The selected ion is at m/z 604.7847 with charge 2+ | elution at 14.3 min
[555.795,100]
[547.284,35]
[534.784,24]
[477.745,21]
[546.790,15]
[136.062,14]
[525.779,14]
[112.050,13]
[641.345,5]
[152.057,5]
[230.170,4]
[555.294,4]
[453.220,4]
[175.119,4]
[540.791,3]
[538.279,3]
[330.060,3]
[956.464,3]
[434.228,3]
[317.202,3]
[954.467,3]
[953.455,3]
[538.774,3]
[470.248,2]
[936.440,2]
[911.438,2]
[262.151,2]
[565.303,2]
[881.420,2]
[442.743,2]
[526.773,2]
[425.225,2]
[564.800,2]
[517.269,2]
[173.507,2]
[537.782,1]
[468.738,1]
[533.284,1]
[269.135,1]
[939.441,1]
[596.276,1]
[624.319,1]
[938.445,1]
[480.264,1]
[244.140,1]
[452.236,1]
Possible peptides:
#1 [TMT6plex]-SYSGS[Phospho]RSR | weak
#2 [TMT6plex]-SYSGSRS[Phospho]R | very weak
Interpreted peaks under the best match: 555.795 p-H3PO4²⁺ | 230.170 tag ion | 175.119 y1 | 317.202 b1 | 262.151 y2 | 425.225 b6-H3PO4²⁺ | 468.738 b7-H3PO4²⁺ | 596.276 p-NH3²⁺ | 624.319 b4 | 480.264 b2 | 244.140 y2-H2O

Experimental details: Source organism: Homo sapiens. Proteins were digested with trypsin. The instrument was LTQ Orbitrap, and the fragmentation method was HCD.